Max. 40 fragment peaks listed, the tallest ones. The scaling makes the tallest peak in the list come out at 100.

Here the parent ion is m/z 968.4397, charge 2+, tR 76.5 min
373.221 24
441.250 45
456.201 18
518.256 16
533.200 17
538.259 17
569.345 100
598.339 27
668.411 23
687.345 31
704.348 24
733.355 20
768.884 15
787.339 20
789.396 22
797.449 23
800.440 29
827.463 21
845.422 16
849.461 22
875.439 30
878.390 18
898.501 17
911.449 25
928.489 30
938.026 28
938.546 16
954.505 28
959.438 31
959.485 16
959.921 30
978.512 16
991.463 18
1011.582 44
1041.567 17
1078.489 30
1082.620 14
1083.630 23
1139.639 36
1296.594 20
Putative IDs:
  YGQSGFFASLC(+71.04)WQDQK [0.90]
Matched intensity: 20%
Protein match: Auxilin (DNAJC6, O75061)
Location: 420-435
Organism: Homo sapiens
Order not shown by the fragments: Y1-F6, Q13-K16
Fragment assignments: y(4) = 518.256 | y(5) = 704.348 | b(7) = 787.339 | y(6) = 878.390 | precursor-H2O++ = 959.438 | precursor-NH3++ = 959.921 | y(7) = 991.463 | y(8) = 1078.489 | y(10) = 1296.594

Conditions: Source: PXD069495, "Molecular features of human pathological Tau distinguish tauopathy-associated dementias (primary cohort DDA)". Sample organism: Homo sapiens. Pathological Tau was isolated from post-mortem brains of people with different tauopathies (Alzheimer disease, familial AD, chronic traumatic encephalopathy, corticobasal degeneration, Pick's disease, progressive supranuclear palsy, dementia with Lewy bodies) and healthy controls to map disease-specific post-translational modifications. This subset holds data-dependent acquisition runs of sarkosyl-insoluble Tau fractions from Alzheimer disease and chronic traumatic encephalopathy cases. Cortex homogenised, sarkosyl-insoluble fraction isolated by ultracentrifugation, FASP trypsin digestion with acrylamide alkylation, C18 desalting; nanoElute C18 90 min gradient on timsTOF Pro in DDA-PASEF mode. Sample details: material: cerebral cortex; clinical group: chronic traumatic encephalopathy; extract: sarkosyl-insoluble fraction. Protease for the digest: trypsin. These spectra were measured on timsTOF Pro.